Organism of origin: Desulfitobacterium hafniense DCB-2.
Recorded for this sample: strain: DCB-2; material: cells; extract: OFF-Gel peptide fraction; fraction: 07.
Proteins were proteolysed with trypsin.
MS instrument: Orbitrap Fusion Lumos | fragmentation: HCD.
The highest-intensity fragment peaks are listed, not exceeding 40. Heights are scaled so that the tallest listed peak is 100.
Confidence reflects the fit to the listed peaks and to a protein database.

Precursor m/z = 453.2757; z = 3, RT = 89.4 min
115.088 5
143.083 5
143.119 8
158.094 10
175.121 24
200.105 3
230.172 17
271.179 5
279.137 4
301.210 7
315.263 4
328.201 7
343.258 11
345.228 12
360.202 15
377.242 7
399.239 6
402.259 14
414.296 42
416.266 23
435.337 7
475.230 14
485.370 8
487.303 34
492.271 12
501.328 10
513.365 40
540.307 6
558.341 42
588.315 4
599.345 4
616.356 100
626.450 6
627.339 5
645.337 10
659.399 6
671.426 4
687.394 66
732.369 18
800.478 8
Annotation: 115.088 [int AA-CO] | 143.083 [int AA] | 158.094 [y1-NH3] | 175.121 [y1] | 200.105 [int AAG] | 230.172 [cleaved tag] | 271.179 [y2-NH3] | 301.210 [b1] | 328.201 [y3-NH3] | 345.228 [y3] | 399.239 [y4-NH3] | 402.259 [b2] | 416.266 [y4] | 487.303 [y5] | 501.328 [b3] | 558.341 [y6] | 616.356 [b4] | 659.399 [a5] | 671.426 [y7] | 687.394 [b5] | 800.478 [b6]
Top hit: [TMT6plex]-ATVDALAAAGLR
Certainty: 99%
Elemental formula: C56[13C]4H105N16[15N]O18; Calculated monoisotopic mass: 1356.7928 Da; Error: +9.2 ppm; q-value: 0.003